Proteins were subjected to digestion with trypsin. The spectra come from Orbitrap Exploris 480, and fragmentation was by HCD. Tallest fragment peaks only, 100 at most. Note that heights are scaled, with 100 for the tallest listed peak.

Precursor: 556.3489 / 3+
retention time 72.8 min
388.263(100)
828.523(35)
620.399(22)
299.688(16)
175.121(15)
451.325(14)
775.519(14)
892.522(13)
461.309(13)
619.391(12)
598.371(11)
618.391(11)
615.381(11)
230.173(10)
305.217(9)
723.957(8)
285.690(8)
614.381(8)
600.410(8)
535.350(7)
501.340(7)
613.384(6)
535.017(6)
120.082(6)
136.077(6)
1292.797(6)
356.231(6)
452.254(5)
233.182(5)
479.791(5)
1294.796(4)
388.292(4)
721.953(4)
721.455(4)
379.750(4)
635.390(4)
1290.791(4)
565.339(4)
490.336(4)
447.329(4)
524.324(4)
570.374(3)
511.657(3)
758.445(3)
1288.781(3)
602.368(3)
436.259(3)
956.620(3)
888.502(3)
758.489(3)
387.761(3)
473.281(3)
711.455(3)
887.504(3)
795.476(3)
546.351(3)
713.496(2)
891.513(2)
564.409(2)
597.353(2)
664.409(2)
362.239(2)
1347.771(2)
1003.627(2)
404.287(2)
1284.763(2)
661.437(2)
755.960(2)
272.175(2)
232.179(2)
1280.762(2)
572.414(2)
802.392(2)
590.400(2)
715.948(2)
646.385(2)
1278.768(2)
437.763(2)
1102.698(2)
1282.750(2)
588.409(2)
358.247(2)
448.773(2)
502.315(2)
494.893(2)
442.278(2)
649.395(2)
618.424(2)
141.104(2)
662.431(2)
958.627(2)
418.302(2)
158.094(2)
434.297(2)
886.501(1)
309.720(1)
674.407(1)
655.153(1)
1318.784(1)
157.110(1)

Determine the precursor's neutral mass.
A neutral mass of 1666.025 Da follows from (m/z − 1.00728) × 3.

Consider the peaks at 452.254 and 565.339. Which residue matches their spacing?
The step is 113.085; leucine or isoleucine (L/I) has residue mass 113.084 and matches it.

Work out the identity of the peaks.
- y1 +R, 175.121
- y4 +PAK(tmtpro), 775.519
- y4^2, 388.263
- y6 +ID, 1003.627
- y6^2, 502.315
- y7 +V, 1102.698
- b1 +(tmtpro)-M(ox), 452.254
- b2 +L, 565.339
- b3 +V, 664.409
- b5 +ID, 892.522
- y1-H2O, 157.110
- y1-NH3, 158.094
- y2-NH3, 590.400
- y3-NH3, 661.437
- y4-NH3, 758.489
- y4-NH3^2, 379.750
- b2-CH4SO, 501.340
- b3-CH4SO, 600.410
- b4-CH4SO, 713.496
- b5-CH4SO, 828.523
- precursor-CH4SO^3, 535.017
- intact tag, 305.217
- precursor-CH4SO^3+i, 535.350

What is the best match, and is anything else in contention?
(tmtpro)-M(ox)LVIDPAK(tmtpro)R
Estimated probability: 98%

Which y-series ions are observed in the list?
y1, y4, y6 and y7.

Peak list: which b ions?
b1, b2, b3 and b5.